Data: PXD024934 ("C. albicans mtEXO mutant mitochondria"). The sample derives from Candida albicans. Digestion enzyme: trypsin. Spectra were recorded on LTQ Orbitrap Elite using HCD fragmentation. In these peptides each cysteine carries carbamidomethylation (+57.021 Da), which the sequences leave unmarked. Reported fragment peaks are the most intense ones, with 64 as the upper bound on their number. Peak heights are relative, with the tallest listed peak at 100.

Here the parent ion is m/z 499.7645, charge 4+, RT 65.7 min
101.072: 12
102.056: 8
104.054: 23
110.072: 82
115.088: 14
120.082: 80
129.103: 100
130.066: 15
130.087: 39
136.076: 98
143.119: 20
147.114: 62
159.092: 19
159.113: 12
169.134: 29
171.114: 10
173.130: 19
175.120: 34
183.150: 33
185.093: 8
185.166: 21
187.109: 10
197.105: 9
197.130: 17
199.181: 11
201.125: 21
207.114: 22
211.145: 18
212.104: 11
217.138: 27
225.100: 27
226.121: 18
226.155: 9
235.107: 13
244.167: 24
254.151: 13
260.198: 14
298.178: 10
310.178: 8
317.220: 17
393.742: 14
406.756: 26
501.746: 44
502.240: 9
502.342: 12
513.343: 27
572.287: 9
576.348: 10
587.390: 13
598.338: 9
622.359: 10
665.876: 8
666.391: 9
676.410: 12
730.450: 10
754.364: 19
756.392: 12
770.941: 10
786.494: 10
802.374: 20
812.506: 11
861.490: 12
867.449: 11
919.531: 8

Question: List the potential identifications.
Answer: ACSHPISPNLDKYPVGLK
P(correct): 0.99

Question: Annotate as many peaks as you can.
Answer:
m/z 110.072: imm H
m/z 129.103: y1-H2O
m/z 130.087: y1-NH3
m/z 136.076: imm Y
m/z 147.114: y1
m/z 159.113: y3(2+)
m/z 254.151: int(PVG)
m/z 260.198: y2
m/z 298.178: int(PIS)
m/z 317.220: y3
m/z 513.343: y5
m/z 622.359: y11(2+)
m/z 665.876: y12(2+)
m/z 676.410: y6
m/z 770.941: y14(2+)
m/z 919.531: y8

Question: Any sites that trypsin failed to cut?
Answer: The peptide has 1, after K12.